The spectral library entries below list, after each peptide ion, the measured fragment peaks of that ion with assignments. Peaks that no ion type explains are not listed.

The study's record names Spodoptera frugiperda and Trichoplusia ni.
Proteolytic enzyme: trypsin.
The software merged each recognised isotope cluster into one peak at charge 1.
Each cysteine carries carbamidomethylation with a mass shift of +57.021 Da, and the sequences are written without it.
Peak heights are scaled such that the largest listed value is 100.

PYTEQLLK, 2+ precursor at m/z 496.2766
m/z=129.10, height=41, ion=y(1)-H2O; m/z=130.09, height=35, ion=y(1)-NH3; m/z=136.08, height=41, ion=Imm-Y; m/z=147.11, height=50, ion=y(1); m/z=213.09, height=16, ion=internal-TE-H2O;
m/z=231.10, height=9, ion=internal-TE; m/z=233.13, height=100, ion=a(2); m/z=242.15, height=11, ion=internal-QL; m/z=258.11, height=12, ion=internal-EQ; m/z=260.20, height=29, ion=y(2);
m/z=261.12, height=20, ion=b(2); m/z=265.12, height=8, ion=internal-YT; m/z=359.16, height=45, ion=internal-TEQ; m/z=362.17, height=9, ion=b(3); m/z=373.28, height=14, ion=y(3);
m/z=472.24, height=22, ion=internal-TEQL; m/z=501.34, height=11, ion=y(4); m/z=522.22, height=11, ion=internal-YTEQ; m/z=619.27, height=13, ion=b(5); m/z=630.38, height=9, ion=y(5);
m/z=731.43, height=35, ion=y(6); m/z=876.48, height=9, ion=y(7)-H2O; m/z=894.49, height=41, ion=y(7)
Match confidence: high

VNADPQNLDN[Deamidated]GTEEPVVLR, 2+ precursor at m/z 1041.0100
m/z=175.12, height=37, ion=y(1); m/z=186.09, height=14, ion=internal-NA; m/z=198.12, height=12, ion=internal-PQ-CO; m/z=214.12, height=37, ion=b(2); m/z=226.12, height=62, ion=internal-PQ;
m/z=285.16, height=13, ion=b(3); m/z=288.20, height=20, ion=y(2); m/z=301.11, height=10, ion=internal-NAD; m/z=340.16, height=36, ion=internal-PQN; m/z=387.27, height=13, ion=y(3);
m/z=400.18, height=17, ion=b(4); m/z=453.25, height=16, ion=internal-PQNL; m/z=568.27, height=29, ion=internal-PQNLD; m/z=583.39, height=78, ion=y(5); m/z=683.30, height=9, ion=internal-PQNLDN[Deamidated];
m/z=712.44, height=25, ion=y(6); m/z=722.31, height=9, ion=b(7)-NH3; m/z=942.53, height=16, ion=y(8); m/z=999.55, height=100, ion=y(9); m/z=1096.56, height=23, ion=y(10)-H2O;
m/z=1114.57, height=96, ion=y(10); m/z=1211.59, height=11, ion=y(11)-H2O; m/z=1229.60, height=94, ion=y(11); m/z=1342.68, height=32, ion=y(12); m/z=1456.73, height=45, ion=y(13);
m/z=1567.76, height=8, ion=y(14)-NH3; m/z=1663.82, height=15, ion=y(15)-H2O; m/z=1681.84, height=23, ion=y(15)
Match confidence: high

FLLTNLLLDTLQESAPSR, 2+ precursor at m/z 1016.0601
m/z=120.08, height=44, ion=Imm-F; m/z=175.12, height=40, ion=y(1); m/z=216.10, height=14, ion=internal-TN; m/z=233.16, height=41, ion=a(2); m/z=261.16, height=51, ion=b(2);
m/z=329.18, height=25, ion=internal-LTN; m/z=359.20, height=39, ion=y(3); m/z=374.25, height=11, ion=b(3); m/z=430.24, height=22, ion=y(4); m/z=517.27, height=22, ion=y(5);
m/z=572.31, height=12, ion=b(5)-NH3; m/z=646.32, height=12, ion=y(6); m/z=702.41, height=12, ion=b(6); m/z=774.37, height=15, ion=y(7); m/z=887.46, height=15, ion=y(8);
m/z=988.51, height=53, ion=y(9); m/z=1103.53, height=65, ion=y(10); m/z=1216.62, height=100, ion=y(11); m/z=1329.70, height=84, ion=y(12); m/z=1442.78, height=25, ion=y(13);
m/z=1657.87, height=17, ion=y(15)
Match confidence: high